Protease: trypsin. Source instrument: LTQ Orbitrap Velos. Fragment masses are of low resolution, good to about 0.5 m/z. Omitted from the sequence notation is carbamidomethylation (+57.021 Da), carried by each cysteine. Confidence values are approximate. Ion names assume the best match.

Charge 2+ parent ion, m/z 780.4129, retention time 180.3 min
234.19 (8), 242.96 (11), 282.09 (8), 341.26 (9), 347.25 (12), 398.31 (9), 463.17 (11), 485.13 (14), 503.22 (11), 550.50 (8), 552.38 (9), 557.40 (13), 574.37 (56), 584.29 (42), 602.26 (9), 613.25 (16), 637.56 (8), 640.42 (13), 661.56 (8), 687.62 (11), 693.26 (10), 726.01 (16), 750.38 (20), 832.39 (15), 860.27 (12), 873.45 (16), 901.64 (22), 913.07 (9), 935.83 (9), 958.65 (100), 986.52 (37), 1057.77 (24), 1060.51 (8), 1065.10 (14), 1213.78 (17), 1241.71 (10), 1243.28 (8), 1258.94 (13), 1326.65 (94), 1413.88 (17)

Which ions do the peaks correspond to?
958.65 = y9; 1326.65 = b12; 574.37 = y5; 584.29 = b5-H2O; 986.52 = b9; 1057.77 = y10; 901.64 = y8; 1413.88 = b13; 1213.78 = b11; 873.45 = b8; 485.13 = b4-H2O; 1258.94 = y12; 557.40 = y5-NH3; 347.25 = y3; 503.22 = b4; 687.62 = y6; 1241.71 = y12-NH3; 602.26 = b5; 398.31 = b3-H2O; 234.19 = y2

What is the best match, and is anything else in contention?
  [+42.0106]-MQNSVGDVINLISK	high, 99%

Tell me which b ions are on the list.
b4, b5, b8, b9, b11, b12 and b13.

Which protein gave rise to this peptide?
Scd6-like Sm domain containing protein, putative (LDBPK_250550, A0A3Q8IGG5), residues 1 to 14 (shared; other genes: 1).

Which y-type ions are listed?
y2, y3, y5, y6, y8, y9, y10 and y12.